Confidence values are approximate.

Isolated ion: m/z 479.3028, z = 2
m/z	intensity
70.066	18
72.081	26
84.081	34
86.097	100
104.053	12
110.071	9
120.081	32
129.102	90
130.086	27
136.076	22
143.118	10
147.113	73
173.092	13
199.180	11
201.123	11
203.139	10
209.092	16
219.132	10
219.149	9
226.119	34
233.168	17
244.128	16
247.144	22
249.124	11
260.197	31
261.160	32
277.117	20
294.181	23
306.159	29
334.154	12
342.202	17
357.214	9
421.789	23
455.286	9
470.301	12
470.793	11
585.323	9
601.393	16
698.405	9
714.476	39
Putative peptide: DKLDLILK 99%
Formula: C44H80N10O13
Error: +0.4 ppm
Share of listed intensity explained: 60%
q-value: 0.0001
Species: Psylliodes chrysocephalus
Observed mass: 956.591 Da
Order not fixed by the main ion series: D4-L5
Fragment annotation:
70.066	18	?
72.081	26	?
84.081	34	K-NH3 immonium
86.097	100	L/I immonium
104.053	12	?
110.071	9	?
120.081	32	?
129.102	90	y1-H2O
130.086	27	y1-NH3
136.076	22	?
143.118	10	?
147.113	73	y1
173.092	13	?
199.180	11	?
201.123	11	?
203.139	10	?
209.092	16	?
219.132	10	?
219.149	9	?
226.119	34	b2-H2O
233.168	17	?
244.128	16	b2
247.144	22	?
249.124	11	?
260.197	31	y2
261.160	32	?
277.117	20	?
294.181	23	?
306.159	29	?
334.154	12	?
342.202	17	int LDL
357.214	9	b3
421.789	23	y7²⁺
455.286	9	int LDLI
470.301	12	precursor-H2O²⁺
470.793	11	precursor-NH3²⁺
585.323	9	b5
601.393	16	y5
698.405	9	b6
714.476	39	y6

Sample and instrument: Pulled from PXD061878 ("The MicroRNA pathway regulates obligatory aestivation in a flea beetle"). Sample origin: Psylliodes chrysocephalus. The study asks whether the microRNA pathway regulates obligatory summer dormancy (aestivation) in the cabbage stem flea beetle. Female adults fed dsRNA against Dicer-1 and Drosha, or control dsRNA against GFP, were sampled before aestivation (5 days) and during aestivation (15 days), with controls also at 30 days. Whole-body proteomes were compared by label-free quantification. Conditions of this sample: material: whole body, adult females (pool of 4). The digest was prepared with trypsin. Fragmentation was carried out by HCD, with Q Exactive as the instrument.